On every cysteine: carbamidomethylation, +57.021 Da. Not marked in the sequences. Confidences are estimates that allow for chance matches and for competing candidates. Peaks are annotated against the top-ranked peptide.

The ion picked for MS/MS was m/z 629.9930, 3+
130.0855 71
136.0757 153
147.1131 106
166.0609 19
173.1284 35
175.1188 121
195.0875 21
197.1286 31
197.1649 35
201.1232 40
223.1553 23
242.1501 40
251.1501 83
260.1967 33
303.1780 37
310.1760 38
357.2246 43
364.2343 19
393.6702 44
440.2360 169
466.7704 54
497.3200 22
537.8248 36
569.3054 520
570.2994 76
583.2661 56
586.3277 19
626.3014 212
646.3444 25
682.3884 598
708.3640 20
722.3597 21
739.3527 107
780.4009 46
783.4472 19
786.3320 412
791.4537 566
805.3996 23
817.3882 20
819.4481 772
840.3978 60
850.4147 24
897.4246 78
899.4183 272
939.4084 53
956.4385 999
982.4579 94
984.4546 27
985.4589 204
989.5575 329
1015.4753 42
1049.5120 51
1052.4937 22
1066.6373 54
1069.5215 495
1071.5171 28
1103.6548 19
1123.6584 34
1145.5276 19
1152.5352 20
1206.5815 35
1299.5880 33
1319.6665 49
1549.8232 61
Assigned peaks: 175.1188 y(1), 303.1780 y(3), 440.2360 y(4), 626.3014 y(6), 786.3320 y(7), 393.6702 y(7)(2+), 899.4183 y(8), 956.4385 y(9), 1069.5215 y(10), 1206.5815 y(11), 201.1232 b(2), 357.2246 b(3), 569.3054 b(5), 682.3884 b(6), 819.4481 b(7), 466.7704 b(8)(2+), 989.5575 b(9), 939.4084 y(9)-NH3, 1052.4937 y(10)-NH3, 173.1284 a(2), 791.4537 a(7), 195.0875 int HG, 223.1553 int IH-CO, 251.1501 int IH, 364.2343 int IHL
First choice: LSRPDIHLGLCGEHGAR, high
Monoisotopic mass: 1886.9533 Da | Intensity explained: 76% | Backbone bonds with an ion: 12 of 16 | Residues the ladder does not order: L1-S2, P4-D5, G12-E13, G15-A16
Probably co-isolated: GDTSGTGVCFTR (2+, m/z 629.28): 583.2661 y(4), 739.3527 y(6), 897.4246 y(8), 984.4546 y(9)

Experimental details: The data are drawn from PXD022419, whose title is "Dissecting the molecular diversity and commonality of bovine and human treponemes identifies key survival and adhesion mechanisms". Cell pellets lysed in SDS/DTT with heating and sonication, FASP digestion with trypsin, desalted; nanoLC on a 50 cm C18 column with a 90 min gradient; Q Exactive data-dependent top-10 HCD. Conditions of this sample: organism: Treponema phagedenis; material: cell pellet. Peptides were generated by digestion with trypsin. The mass spectrometer used for acquisition was Q Exactive.